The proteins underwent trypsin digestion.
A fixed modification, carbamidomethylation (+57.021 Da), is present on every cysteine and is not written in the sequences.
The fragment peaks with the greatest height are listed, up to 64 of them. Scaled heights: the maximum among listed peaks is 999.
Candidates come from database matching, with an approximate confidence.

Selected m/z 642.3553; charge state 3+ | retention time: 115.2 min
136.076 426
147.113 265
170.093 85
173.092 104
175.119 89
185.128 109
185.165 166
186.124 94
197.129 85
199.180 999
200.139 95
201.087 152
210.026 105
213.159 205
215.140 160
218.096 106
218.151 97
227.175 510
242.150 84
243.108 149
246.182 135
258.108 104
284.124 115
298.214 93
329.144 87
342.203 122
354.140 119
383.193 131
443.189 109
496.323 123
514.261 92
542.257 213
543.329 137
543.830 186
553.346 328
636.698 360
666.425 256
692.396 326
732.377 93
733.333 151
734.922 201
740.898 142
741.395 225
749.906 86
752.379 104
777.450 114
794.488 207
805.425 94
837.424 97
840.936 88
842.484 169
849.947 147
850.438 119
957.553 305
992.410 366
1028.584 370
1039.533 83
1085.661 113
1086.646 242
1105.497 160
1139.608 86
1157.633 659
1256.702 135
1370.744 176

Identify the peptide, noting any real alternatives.
ILAEQNVEAYQIGHIVK (99%)

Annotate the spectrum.
136.076: imm Y; 147.113: y1; 173.092: internal-AE-CO; 185.128: internal-LA; 185.165: internal-IV-CO; 199.180: a2; 201.087: internal-AE; 213.159: internal-IV; 227.175: b2; 242.150: internal-QI; 243.108: internal-QN; 246.182: y2; 258.108: internal-EQ; 298.214: b3; 329.144: internal-AEQ; 443.189: internal-AEQN; 496.323: y4; 553.346: y5; 666.425: y6; 740.898: y13-H2O++; 741.395: y13-NH3++; 749.906: y13++; 794.488: y7; 805.425: y14-H2O++; 840.936: y15-H2O++; 849.947: y15++; 957.553: y8; 1028.584: y9; 1157.633: y10; 1256.702: y11; 1370.744: y12

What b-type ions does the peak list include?
b2 and b3.

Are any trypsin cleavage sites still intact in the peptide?
Count: 0.